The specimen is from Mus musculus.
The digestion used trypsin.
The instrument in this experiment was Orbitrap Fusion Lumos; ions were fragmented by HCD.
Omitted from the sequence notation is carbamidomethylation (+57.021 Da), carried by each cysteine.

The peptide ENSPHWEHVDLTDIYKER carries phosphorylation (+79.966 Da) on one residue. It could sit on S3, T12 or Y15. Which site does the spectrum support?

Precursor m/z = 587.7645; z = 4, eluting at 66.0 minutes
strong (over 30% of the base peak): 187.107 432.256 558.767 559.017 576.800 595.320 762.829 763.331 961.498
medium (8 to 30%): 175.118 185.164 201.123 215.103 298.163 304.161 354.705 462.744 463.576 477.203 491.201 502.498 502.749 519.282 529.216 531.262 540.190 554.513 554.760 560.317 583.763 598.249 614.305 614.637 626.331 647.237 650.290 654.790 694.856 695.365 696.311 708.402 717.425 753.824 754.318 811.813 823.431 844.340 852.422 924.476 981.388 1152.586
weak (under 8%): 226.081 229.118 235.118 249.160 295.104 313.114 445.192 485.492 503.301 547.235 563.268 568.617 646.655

What is seen for y9 2+ at 576.800, y10 2+ at 626.331 and y7 at 924.476 fits S3 and does not fit T12. Localization to S3 is in line with y5 2+ at 354.705, y9 2+ at 576.800 and y4 at 595.320; localization to Y15 is not. The modification is located at S3, i.e. ENS(+79.97)PHWEHVDLTDIYKER.

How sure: 99%
Identified fragments: y1 (175.118), internal-VD-CO (187.107), internal-DL-CO (201.123), internal-VD (215.103), b2-H2O (226.081), internal-DL (229.118), internal-PH (235.118), y4 2+ (298.163), y2 (304.161), b3-H3PO4 (313.114), y5 2+ (354.705), y3 (432.256), internal-DLTD (445.192), y7 2+ (462.744), y11 3+ (463.576), y8 2+ (519.282), b8-H2O 2+ (540.190), prec-H3PO4 4+ (563.268), y13 3+ (568.617), y9 2+ (576.800), y4 (595.320), y14 3+ (614.305), y14 3+ 13C (614.637), y10 2+ (626.331), y15 3+ (646.655), b10-H2O 2+ (647.237), y11 2+ (694.856), y5 (708.402), b13-H2O 2+ (811.813), y6 (823.431), y13 2+ (852.422), y7 (924.476), y9 (1152.586)